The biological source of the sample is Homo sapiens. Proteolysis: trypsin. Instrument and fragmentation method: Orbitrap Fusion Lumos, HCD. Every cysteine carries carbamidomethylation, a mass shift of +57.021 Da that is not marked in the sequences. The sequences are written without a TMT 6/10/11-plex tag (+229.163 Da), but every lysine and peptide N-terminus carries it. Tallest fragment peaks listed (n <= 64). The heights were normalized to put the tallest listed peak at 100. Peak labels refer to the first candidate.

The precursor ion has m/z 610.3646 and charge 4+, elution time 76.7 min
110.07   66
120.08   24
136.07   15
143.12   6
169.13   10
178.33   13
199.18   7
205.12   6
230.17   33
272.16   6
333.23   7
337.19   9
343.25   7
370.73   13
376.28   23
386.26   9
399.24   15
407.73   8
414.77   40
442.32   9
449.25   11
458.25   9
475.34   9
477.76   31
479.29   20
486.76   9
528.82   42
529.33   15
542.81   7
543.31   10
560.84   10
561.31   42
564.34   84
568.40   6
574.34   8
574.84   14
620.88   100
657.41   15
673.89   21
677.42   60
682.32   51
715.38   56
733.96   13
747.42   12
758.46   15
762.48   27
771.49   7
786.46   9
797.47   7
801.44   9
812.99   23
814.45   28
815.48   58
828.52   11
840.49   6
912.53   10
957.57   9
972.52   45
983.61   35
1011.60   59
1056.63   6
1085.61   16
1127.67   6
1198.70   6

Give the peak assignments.
386.26 -> y5^2; 828.52 -> y6; 414.77 -> y6^2; 957.57 -> y7; 479.29 -> y7^2; 1056.63 -> y8; 528.82 -> y8^2; 1127.67 -> y9; 564.34 -> y9^2; 620.88 -> y10^2; 677.42 -> y11^2; 733.96 -> y12^2; 762.48 -> y13^2; 812.99 -> y14^2; 561.31 -> b3; 715.38 -> b5; 814.45 -> b6; 972.52 -> b8; 1085.61 -> b9; 1198.70 -> b10; 786.46 -> a6; 272.16 -> int TGL; 230.17 -> tag ion

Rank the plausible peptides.
TTEPGVTGLLLAVEGPAAKR
P(correct): 0.99

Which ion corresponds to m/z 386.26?
m/z 386.26 is y5^2: the last 5 residues (PAAKR), charge 2+.